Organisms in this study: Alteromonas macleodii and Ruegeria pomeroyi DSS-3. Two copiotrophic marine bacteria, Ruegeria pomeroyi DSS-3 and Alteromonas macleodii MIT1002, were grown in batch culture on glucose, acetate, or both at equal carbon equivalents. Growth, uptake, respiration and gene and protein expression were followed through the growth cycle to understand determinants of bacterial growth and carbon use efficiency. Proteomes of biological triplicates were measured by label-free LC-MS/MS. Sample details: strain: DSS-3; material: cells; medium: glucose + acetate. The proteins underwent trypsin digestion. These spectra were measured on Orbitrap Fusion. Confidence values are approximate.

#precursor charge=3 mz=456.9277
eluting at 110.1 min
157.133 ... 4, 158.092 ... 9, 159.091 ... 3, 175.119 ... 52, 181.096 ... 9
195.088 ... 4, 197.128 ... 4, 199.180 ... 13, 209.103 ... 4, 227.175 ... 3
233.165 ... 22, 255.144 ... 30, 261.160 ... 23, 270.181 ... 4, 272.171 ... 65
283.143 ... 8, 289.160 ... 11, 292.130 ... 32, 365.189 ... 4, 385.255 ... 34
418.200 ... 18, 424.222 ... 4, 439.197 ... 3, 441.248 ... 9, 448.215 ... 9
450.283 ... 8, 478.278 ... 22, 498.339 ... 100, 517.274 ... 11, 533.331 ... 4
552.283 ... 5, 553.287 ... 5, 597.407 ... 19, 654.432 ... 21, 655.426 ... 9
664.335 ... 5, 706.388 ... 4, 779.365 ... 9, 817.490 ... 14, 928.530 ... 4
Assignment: LFYQYGVLLPR, 0.99
Theoretical neutral mass: 1367.7602 Da
Precursor error: +0.8 ppm
Intensity explained: 75%
Backbone bonds with an ion: 9 of 10
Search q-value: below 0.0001
Protein: Metallo-beta-lactamase family protein (SPO3036, Q5LP16)
Protein's organism: Ruegeria pomeroyi
Peak annotations:
- 158.092: y1-NH3
- 175.119: y1
- 199.180: int. LL-CO
- 227.175: int. LL
- 233.165: a2
- 255.144: y2-NH3
- 261.160: b2
- 270.181: int. GVL
- 272.171: y2
- 292.130: int. YQ
- 385.255: y3
- 424.222: b3
- 439.197: int. FYQ
- 448.215: int. QYGV
- 498.339: y4
- 552.283: b4
- 597.407: y5
- 654.432: y6
- 817.490: y7
- 928.530: y8-NH3
Probably mixed in: HGIGLLDFVENR, 3+, precursor 457.25. Ions: b2 195.088, y2 289.160, b5 478.278, y4 517.274, y5 664.335, b7 706.388, y6 779.365